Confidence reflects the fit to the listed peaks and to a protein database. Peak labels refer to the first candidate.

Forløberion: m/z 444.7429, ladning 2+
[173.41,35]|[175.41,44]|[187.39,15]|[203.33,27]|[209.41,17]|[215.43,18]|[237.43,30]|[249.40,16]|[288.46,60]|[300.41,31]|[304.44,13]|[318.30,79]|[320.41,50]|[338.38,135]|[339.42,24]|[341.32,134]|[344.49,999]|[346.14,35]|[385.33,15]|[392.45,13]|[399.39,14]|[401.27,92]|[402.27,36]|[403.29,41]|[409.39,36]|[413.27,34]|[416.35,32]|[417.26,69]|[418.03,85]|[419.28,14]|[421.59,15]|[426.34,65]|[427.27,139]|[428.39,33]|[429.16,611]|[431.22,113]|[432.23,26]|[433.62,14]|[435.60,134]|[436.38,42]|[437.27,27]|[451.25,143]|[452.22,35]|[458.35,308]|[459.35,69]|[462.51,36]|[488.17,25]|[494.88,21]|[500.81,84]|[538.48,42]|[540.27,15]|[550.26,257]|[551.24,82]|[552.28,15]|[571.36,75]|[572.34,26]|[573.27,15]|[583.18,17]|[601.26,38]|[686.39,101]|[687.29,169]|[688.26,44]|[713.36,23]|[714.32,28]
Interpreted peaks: 401.27: y3 | 458.35: y4 | 571.36: y5 | 686.39: y6 | 318.30: b3 | 431.22: b4 | 488.17: b5 | 601.26: b6 | 714.32: b7 | 413.27: b4-H2O | 435.60: p-H2O++ | 402.27: y3 iso1 | 432.23: b4 iso1 | 459.35: y4 iso1 | 572.34: y5 iso1
Putative IDs:
* DSDLGLLR	high, 99%
PTMs: none
Calculated mass: 887.4712 Da
Mass error: +0.0 ppm
Intensity explained: 23%
Backbone bonds with an ion: 6 of 7
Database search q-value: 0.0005
Protein match: ATP-dependent Clp protease ATP-binding subunit CLPT3, chloroplastic (CLPT3, A8ID95)
Protein's organism: Chlamydomonas reinhardtii
Precursor neutral mass: 887.471 Da
Residues the ladder does not order: D1-S2

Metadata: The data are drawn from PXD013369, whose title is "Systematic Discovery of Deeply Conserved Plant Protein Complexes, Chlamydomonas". The sample under study is from Chlamydomonas reinhardtii. Experimental condition: run type: fraction series; material: whole cells; fraction: 50. Digest: trypsin. Fragmentation = CID. Fragment masses are of low resolution, good to about 0.5 m/z.